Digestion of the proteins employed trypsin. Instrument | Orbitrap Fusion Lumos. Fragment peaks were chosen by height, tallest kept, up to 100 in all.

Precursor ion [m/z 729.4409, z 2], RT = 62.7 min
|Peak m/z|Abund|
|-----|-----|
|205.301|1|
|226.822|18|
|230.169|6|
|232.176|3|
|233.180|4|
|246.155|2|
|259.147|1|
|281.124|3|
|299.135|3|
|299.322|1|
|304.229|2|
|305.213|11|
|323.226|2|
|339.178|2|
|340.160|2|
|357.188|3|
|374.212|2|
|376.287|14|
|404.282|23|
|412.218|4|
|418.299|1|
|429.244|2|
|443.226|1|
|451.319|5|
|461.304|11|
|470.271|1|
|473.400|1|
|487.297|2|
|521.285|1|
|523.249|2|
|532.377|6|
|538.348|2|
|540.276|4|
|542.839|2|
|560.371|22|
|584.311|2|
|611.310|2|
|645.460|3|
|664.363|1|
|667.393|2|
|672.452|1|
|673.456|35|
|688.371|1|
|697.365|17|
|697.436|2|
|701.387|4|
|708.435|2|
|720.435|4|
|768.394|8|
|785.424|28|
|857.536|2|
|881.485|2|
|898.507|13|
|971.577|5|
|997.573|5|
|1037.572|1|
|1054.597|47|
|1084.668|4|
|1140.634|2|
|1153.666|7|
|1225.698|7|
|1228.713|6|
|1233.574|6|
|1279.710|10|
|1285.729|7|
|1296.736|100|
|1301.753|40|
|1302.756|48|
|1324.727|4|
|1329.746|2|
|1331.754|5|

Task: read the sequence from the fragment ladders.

A precursor at m/z 729.4409 with charge 2+ means a neutral mass of 1456.867 Da.

y ions in order from the C-terminus, measured from water plus a proton (19.018):
y2 246.155: +227.137 = tentatively A + R, or L/I + N, or Q + V, order unknown
y3 374.212: +128.057 = Q
y4 487.297: +113.085 = L/I
y6 688.371: +201.074 = tentatively N + S, order unknown
y7 785.424: +97.053 = P
y8 898.507: +113.083 = L/I
y9 997.573: +99.066 = V
y10 1054.597: +57.024 = G
Final y -> MH+: 403.28 = V with the terminal +304.21

b ions read from the N-terminal end; the starting point is a proton (1.007):
b1 404.282: +403.275 = V with the terminal +304.21
b2 461.304: +57.022 = G
b3 560.371: +99.067 = V
b4 673.456: +113.085 = L/I
b6 857.536: +184.080 = tentatively P + S, order unknown
b7 971.577: +114.041 = N
b8 1084.668: +113.091 = L/I
Step from the final b ion to the whole peptide (MH+ - H2O): 355.20 = an unread stretch

Between the cleavages of b 857.536 and y 688.371, by the precursor mass: 87.03 = S

These steps get as far as (tmtpro)-VGVLPSNLQ<227.137>, leaving the gaps open. L stands for leucine or isoleucine, which have the same mass.

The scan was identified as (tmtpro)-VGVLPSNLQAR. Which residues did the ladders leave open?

AR weighs 227.138, for the gap of 227.137.
The whole peptide comes to 1456.869 Da, against 1456.867 measured.

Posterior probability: 99%
Marked peaks: {"y2": 246.155, "y3": 374.212, "y4": 487.297, "y6": 688.371, "y7": 785.424, "y8": 898.507, "y9": 997.573, "y10": 1054.597, "b1": 404.282, "b2": 461.304, "b3": 560.371, "b4": 673.456, "b6": 857.536, "b7": 971.577, "b8": 1084.668, "y3-NH3": 357.188, "y4-NH3": 470.271, "y5-NH3": 584.311, "y7-NH3": 768.394, "y8-NH3": 881.485, "y10-NH3": 1037.572, "a1": 376.287, "a3": 532.377, "a4": 645.460, "parent-H2O++": 720.435, "int. PSN-H2O": 281.124, "int. PSN": 299.135, "int. LPSN": 412.218, "int. SNLQ": 443.226, "int. PSNLQ": 540.276, "int. PSNLQA": 611.310, "intact tag": 305.213}